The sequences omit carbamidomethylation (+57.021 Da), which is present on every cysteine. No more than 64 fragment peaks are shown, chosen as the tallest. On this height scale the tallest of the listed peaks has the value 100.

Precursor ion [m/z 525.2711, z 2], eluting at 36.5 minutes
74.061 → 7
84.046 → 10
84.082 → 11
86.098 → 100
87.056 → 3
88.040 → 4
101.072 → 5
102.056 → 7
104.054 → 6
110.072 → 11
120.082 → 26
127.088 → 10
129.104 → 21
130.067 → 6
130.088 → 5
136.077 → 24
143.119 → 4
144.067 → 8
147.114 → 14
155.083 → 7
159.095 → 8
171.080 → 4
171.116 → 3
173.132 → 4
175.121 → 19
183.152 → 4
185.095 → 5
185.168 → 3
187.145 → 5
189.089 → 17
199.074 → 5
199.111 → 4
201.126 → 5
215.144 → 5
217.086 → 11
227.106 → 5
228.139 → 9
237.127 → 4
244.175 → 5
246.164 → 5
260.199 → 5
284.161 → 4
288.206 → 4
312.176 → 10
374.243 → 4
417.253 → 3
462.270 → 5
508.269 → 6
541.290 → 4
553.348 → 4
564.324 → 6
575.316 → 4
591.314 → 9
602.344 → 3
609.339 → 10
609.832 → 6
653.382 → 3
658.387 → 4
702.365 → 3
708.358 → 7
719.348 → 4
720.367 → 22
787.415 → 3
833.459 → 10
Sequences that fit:
* DTIEEMALK	99%
PTMs: none | Calculated mass: 1048.5111 Da | Error: +15.8 ppm | Bond coverage: 6 of 8 | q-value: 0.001 | Protein match: Mitochondrial proton/calcium exchanger protein (LETM1, O95202) | Protein positions: 266-274 | Species: Homo sapiens | Precursor neutral mass: 1048.528 Da | Specificity: one end was not made by the enzyme | Residues the ladder does not order: D1-T2, M6-A7
Interpreted peaks: immonium T 74.061, immonium E-H2O 84.046, immonium K-NH3 84.082, immonium L/I 86.098, a1 88.040, immonium E 102.056, immonium M 104.054, y1-H2O 129.104, y1-NH3 130.088, y1 147.114, a2 189.089, b2-H2O 199.074, b2 217.086, y2 260.199, y4 462.270, y5 591.314, y6-H2O 702.365, y6 720.367, y7 833.459

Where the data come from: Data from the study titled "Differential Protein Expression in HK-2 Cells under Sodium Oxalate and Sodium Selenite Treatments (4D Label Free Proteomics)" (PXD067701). This sample is of Homo sapiens origin. The sample: strain: HK-2; material: cells; treatment: sodium oxalate. The enzyme used for digestion was trypsin. Note that the data were acquired on Q Exactive with HCD fragmentation.